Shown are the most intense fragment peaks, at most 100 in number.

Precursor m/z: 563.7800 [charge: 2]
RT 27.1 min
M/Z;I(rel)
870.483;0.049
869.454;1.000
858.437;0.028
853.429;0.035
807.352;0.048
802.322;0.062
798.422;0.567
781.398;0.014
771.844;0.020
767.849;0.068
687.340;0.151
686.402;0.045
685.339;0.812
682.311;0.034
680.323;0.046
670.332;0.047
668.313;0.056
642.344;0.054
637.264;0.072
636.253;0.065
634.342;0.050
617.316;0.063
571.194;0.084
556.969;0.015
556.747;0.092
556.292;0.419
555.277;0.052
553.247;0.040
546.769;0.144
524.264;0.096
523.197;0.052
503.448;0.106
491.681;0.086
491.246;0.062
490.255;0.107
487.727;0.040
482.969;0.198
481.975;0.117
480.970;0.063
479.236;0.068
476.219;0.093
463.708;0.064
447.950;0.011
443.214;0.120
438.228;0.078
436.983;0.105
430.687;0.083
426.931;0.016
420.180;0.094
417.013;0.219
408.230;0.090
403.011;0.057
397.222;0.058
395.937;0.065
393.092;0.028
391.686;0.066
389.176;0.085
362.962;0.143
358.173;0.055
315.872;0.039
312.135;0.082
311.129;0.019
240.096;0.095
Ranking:
1) EQALELMHR (prob. 99%)
Modifications: none
Mass error: -13.0 ppm
Cleavages seen: 5 of 8
Residues the ladder does not order: E1-Q2, M7-R9
Interpreted peaks:
  443.21 y(3)
  556.29 y(4)
  685.34 y(5)
  798.42 y(6)
  869.45 y(7)
  668.31 y(5)-NH3
  781.40 y(6)-NH3
  490.26 y(8)-H2O++
  240.10 b(2)-H2O
  311.13 b(3)-H2O

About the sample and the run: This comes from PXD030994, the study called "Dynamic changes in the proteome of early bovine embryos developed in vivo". The analysed material came from Bos taurus. The sample: strain: Holstein (donor dams); material: pooled embryos; setting: developed in vivo; time: 8-12 cell stage. Protease for the digest: trypsin. MS used: timsTOF Pro.